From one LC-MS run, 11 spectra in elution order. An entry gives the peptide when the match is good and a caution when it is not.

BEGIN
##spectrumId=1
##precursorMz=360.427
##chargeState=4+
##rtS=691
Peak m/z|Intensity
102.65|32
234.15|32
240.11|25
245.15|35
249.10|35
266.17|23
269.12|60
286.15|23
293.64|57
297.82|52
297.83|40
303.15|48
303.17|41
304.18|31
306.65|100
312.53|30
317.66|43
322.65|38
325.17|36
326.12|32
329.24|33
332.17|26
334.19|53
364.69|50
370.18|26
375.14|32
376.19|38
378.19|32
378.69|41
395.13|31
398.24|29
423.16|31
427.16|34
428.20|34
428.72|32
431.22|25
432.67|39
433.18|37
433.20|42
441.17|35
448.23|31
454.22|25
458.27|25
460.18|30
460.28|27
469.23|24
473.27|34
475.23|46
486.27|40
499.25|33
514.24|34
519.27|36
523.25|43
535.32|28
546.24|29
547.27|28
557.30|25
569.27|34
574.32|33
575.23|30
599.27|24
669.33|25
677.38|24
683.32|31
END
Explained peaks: nothing assigned
ID: no reliable match

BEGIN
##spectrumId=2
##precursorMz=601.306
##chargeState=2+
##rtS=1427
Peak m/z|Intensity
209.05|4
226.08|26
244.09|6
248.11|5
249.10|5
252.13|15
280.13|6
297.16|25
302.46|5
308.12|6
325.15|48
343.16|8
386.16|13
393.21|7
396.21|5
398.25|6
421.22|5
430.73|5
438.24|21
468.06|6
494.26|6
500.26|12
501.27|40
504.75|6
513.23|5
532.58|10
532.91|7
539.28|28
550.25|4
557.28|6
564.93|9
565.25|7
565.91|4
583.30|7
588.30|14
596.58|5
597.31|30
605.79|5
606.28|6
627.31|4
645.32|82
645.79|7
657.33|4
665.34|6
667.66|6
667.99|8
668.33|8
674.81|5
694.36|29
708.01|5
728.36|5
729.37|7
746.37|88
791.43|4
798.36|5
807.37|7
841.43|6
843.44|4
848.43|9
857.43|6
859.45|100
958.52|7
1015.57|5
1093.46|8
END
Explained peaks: b2-H2O = 226.08, b2 = 244.09, b3-H2O = 325.15, b3 = 343.16, b4-H2O = 438.24, y4 = 501.27, b5-H2O = 539.28, y5 = 588.30, y6-H2O = 627.31, y6 = 645.32, y7-H2O = 728.36, y7 = 746.37, y8 = 859.45, y9 = 958.52
ID: E[Carbamidomethyl]GVLTGSPEQK
Conf.: very low
Next best: [Carbamidomethyl]-EGVLTGSPEQK [very low]
The fragments leave the site open.

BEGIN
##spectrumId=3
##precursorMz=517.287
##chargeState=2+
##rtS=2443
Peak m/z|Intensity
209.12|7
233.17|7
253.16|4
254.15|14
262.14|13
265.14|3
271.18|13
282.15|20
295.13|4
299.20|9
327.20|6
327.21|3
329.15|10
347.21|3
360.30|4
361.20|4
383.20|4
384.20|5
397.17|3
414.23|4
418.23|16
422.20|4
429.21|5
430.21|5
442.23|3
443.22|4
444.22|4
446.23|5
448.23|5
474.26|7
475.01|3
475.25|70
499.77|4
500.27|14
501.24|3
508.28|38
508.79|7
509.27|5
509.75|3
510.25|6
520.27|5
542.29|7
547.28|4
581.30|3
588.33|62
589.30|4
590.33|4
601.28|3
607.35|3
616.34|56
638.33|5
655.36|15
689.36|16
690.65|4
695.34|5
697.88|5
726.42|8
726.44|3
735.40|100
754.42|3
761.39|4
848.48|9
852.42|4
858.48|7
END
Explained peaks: y2 = 262.14, a2 = 271.18, b2-NH3 = 282.15, int(LGGV) = 327.20, y4 = 418.23, b3-NH3 = 429.21, b3 = 446.23, y5 = 475.25, precursor-H2O++ = 508.28, b4-NH3 = 542.29, y6 = 588.33, b5 = 616.34, b6-H2O = 655.36, y7 = 735.40, b7-H2O = 754.42, y8 = 848.48
ID: [Carbamidomethyl]-QIFLGGVDK
Conf.: medium
Next best: none found

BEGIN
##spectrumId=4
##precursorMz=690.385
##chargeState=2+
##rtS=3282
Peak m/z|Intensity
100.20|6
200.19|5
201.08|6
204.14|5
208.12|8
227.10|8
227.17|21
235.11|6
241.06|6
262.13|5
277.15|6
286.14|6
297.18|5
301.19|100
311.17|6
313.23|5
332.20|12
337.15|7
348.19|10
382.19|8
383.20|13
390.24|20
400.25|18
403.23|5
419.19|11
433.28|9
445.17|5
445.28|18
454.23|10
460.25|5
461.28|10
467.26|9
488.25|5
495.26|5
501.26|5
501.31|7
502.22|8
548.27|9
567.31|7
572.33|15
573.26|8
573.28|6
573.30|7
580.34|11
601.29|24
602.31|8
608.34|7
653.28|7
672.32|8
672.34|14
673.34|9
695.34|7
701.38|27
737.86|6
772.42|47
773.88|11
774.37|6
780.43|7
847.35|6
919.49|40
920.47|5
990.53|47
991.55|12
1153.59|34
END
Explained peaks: nothing assigned
ID: no confident match

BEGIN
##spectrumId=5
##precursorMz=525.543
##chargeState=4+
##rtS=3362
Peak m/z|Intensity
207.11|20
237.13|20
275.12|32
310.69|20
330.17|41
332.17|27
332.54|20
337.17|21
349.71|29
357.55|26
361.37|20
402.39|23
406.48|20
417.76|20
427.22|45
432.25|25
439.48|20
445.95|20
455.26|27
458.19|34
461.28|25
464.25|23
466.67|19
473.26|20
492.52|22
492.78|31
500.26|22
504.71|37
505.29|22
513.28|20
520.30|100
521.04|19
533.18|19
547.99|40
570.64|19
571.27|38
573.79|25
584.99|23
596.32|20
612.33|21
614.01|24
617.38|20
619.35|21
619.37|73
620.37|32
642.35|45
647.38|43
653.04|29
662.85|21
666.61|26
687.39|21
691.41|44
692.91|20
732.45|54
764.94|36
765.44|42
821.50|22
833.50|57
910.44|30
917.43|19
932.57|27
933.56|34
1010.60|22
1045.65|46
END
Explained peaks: int(SEL) = 330.17, int(PSEL) = 427.22, b4 = 458.19, y12+++ = 461.28, int(VHHV) = 473.26, y4 = 520.30, precursor-H2O++++ = 521.04, y14+++ = 547.99, b5 = 571.27, y5 = 619.37, y11-NH3++ = 647.38, y12++ = 691.41, y6 = 732.45, y13++ = 764.94, y13++ 13C = 765.44, y14++ = 821.50, y7 = 833.50, b8 = 917.43, y8 = 932.57, y9 = 1045.65
ID: [Carbamidomethyl]-SPSELFAQHIVTIVHHVK
Conf.: medium
Next best: none found

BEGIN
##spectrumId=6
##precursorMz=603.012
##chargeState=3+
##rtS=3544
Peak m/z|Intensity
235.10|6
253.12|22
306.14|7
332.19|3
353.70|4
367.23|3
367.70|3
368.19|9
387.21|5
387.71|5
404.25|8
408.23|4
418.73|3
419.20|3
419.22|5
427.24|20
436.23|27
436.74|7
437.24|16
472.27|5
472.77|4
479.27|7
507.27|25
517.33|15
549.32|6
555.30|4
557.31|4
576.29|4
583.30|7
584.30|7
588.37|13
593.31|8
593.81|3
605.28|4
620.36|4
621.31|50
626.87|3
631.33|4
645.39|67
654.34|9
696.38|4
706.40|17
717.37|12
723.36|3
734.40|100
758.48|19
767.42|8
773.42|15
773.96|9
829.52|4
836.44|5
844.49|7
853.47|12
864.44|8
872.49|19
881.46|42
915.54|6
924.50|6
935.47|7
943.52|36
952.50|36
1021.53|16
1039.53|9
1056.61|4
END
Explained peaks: nothing assigned
ID: no peptide assigned

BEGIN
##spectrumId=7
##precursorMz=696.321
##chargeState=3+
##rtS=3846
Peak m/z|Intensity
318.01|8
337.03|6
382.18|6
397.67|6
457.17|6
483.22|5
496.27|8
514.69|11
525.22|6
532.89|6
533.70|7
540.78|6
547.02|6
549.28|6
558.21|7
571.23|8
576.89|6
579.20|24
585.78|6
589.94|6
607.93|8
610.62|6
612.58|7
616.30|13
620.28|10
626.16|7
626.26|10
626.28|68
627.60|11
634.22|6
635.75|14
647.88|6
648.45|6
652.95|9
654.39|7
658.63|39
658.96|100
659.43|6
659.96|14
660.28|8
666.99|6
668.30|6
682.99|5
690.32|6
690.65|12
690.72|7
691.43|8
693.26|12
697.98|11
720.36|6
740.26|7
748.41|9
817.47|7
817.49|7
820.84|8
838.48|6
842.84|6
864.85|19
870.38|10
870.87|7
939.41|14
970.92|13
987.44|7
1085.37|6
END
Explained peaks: nothing assigned
ID: not identified

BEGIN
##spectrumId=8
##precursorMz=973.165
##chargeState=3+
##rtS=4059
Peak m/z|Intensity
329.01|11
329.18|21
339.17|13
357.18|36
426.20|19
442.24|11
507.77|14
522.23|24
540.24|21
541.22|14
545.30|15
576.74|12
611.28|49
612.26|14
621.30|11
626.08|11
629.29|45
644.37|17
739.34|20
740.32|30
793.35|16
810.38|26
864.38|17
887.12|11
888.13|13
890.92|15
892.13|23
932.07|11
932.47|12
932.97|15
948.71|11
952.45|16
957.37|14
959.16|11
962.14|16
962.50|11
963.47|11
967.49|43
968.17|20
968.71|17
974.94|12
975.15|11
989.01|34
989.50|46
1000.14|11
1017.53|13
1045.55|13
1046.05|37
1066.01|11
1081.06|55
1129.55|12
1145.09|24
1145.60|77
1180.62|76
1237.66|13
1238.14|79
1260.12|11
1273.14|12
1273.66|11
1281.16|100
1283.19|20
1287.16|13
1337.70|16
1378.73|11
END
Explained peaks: a3 = 329.18, b3-H2O = 339.17, b3 = 357.18, b4-H2O = 426.20, y7-H2O++ = 442.24, b5-H2O = 540.24, b5-NH3 = 541.22, y4 = 545.30, b6-H2O = 611.28, b6-NH3 = 612.26, b6 = 629.29, y5 = 644.37, b7-H2O = 739.34, b7-NH3 = 740.32, b8-H2O = 810.38, y22+++ = 892.13, y14++ = 932.47, y14++ 13C = 932.97, b16++ = 952.45, precursor-NH3+++ = 967.49, y15++ = 989.01, y15++ 13C = 989.50, y16++ = 1045.55, y17++ = 1081.06, y18++ = 1145.09, y19++ = 1180.62, y20++ = 1237.66, y21++ = 1281.16, y22++ = 1337.70
ID: ENISNAQALLEYH[Carbamidomethyl]LSYLQEVEQLR
Conf.: low
Next best: ENISNAQALLE[Carbamidomethyl]YHLSYLQEVEQLR [very low]; ENISNAQALLEYHLSYLQE[Carbamidomethyl]VEQLR [very low]
The fragments leave the site open.

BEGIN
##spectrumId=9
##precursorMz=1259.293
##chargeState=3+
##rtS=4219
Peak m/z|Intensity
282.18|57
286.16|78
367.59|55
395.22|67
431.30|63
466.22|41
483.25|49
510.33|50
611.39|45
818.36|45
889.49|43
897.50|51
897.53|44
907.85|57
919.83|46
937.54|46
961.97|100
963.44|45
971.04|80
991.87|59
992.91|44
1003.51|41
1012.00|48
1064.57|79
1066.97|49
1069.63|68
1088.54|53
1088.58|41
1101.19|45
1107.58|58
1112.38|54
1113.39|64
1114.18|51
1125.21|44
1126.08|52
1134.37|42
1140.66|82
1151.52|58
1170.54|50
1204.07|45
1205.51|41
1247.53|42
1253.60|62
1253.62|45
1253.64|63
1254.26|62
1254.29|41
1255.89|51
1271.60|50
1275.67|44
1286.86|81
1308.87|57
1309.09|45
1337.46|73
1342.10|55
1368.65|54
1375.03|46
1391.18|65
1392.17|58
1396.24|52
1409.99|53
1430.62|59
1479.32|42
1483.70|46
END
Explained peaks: b3 = 282.18, b5-NH3 = 466.22, b5 = 483.25, y17++ = 897.50, y9 = 1069.63, y10 = 1140.66, precursor-NH3+++ = 1253.60, b15 = 1430.62
ID: APISNPGMSEAGNFGGNSFM[Oxidation]PAN[Deamidated]GLTVAQNQVLNLIK
Conf.: very low
Next best: APISNPGM[Oxidation]SEAGNFGGNSFMPAN[Deamidated]GLTVAQNQVLNLIK [very low]
The fragments leave the site open.

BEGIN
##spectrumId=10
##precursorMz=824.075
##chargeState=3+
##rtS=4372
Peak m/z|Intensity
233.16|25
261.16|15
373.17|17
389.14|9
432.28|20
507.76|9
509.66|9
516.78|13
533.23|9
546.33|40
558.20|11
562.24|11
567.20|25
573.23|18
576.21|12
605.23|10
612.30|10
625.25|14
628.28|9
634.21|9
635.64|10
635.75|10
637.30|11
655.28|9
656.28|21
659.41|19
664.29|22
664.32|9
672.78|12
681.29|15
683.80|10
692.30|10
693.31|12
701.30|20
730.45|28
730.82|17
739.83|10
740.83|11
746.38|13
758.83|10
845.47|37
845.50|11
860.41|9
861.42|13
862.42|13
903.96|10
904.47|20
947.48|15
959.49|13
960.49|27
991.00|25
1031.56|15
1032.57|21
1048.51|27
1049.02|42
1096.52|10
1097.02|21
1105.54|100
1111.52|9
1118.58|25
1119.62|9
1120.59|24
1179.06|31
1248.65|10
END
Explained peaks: a2 = 233.16, b2 = 261.16, y4 = 432.28, y9-NH3++ = 507.76, y5 = 546.33, y6 = 659.41, b6 = 664.29, y7 = 730.45, y8 = 845.47, b8 = 860.41, y16++ = 903.96, y17++ = 947.48, b9 = 959.49, y18++ = 991.00, y9 = 1031.56, y19++ = 1048.51, y19++ 13C = 1049.02, y20-H2O++ = 1096.52, y20-NH3++ = 1097.02, y20++ = 1105.54, y10 = 1118.58, y21++ = 1179.06
ID: LFNDSSPVVLEESWDALNAITK and a sodium ion in place of a proton (+21.982 Da), position not fixed by the fragments
Conf.: fairly high
Next best: none found

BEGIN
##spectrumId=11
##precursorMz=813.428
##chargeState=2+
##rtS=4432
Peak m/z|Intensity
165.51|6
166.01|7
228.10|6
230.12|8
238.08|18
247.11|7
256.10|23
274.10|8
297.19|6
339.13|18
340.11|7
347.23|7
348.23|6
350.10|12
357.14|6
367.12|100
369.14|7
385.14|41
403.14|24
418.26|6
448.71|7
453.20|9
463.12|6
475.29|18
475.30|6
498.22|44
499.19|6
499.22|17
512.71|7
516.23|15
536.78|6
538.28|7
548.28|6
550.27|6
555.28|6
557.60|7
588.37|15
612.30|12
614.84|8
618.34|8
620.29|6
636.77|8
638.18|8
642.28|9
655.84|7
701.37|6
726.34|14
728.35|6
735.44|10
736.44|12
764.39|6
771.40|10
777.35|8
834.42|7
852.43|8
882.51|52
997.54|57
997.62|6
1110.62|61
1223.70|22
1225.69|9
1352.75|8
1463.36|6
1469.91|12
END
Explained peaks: b2-H2O = 256.10, b2 = 274.10, y3 = 347.23, b3-H2O = 385.14, b3 = 403.14, y4 = 418.26, y5 = 475.29, b4-H2O = 498.22, b4 = 516.23, y6 = 588.37, b6-H2O = 726.34, y7 = 735.44, y8 = 882.51, y9 = 997.54, y10 = 1110.62, y11 = 1223.70, y12 = 1352.75
ID: [Carbamidomethyl]-ESEIIDFFLGASLK
Conf.: medium
Next best: E[Carbamidomethyl]SEIIDFFLGASLK [very low]
The fragments leave the site open.

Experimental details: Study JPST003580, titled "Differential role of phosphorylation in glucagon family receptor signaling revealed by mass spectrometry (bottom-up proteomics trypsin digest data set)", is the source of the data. The material is from Homo sapiens. FreeStyle 293-F lysates; anti-FLAG (or streptavidin) enrichment on AssayMap Bravo; reduction, alkylation, trypsin/Lys-C digest; nanoElute C18 80 min gradient on timsTOF Pro, DDA-PASEF and DIA-PASEF; Mascot search and Skyline quantification. Cleavage enzyme: trypsin.